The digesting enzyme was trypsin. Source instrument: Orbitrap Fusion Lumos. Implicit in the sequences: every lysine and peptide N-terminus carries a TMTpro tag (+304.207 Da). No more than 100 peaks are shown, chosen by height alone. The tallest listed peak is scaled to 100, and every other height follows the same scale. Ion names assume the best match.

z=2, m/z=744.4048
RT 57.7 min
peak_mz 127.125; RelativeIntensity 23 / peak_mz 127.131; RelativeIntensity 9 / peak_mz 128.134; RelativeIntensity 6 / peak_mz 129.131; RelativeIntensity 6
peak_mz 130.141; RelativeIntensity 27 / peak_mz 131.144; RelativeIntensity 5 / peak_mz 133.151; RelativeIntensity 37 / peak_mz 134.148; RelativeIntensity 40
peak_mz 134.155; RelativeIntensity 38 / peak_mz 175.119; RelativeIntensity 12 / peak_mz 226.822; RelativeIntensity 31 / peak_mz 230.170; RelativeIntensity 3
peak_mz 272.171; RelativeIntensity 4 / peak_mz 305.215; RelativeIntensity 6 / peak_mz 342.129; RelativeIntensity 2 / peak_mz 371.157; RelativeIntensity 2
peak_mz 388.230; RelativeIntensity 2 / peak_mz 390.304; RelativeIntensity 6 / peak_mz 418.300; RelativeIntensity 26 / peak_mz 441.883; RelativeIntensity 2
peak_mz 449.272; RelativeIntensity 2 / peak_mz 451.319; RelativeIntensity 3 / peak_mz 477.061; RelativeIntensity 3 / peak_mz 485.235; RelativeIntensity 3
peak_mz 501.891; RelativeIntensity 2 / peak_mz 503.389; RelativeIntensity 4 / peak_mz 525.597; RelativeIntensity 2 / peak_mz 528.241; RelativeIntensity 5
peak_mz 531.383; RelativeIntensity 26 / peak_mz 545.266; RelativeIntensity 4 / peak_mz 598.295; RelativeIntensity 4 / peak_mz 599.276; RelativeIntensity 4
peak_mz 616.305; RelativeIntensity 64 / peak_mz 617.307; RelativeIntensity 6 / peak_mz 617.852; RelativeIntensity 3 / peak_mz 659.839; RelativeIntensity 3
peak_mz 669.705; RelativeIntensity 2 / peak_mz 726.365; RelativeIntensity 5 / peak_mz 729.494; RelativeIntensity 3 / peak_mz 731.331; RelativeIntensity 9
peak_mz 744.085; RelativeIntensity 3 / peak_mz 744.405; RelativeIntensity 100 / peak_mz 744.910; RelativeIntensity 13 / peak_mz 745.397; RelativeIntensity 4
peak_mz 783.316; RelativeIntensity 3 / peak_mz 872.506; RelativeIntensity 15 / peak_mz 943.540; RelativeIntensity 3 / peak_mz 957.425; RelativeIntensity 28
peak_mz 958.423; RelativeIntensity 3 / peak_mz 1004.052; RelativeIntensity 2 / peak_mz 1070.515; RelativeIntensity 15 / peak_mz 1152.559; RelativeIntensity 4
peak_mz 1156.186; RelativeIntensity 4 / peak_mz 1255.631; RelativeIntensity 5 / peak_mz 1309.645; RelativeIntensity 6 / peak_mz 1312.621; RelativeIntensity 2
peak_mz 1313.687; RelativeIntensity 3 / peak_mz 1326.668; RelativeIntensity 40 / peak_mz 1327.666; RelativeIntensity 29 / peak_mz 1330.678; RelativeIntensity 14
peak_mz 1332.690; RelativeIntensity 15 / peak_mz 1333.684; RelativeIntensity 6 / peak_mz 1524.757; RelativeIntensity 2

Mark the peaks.
744.405 = prec++ | 616.305 = y6 | 134.148 = tag reporter | 134.155 = tag reporter | 133.151 = tag reporter | 957.425 = y9 | 130.141 = tag reporter | 531.383 = b2 | 418.300 = b1 | 127.125 = tag reporter | 1070.515 = y10 | 872.506 = b5 | 744.910 = prec++ isotope | 175.119 = y1 | 731.331 = y7 | 127.131 = tag reporter | 305.215 = intact tag | 128.134 = tag reporter | 129.131 = tag reporter | 390.304 = a1 | 617.307 = y6 isotope | 131.144 = tag reporter | 528.241 = y5-NH3 | 598.295 = y6-H2O | 545.266 = y5 | 599.276 = y6-NH3 | 503.389 = a2 | 958.423 = y9 isotope | 943.540 = b6 | 1313.687 = b10 | 371.157 = internal DAPS | 342.129 = internal PED

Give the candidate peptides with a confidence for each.
LLPEDAPSADR
Confidence: 99%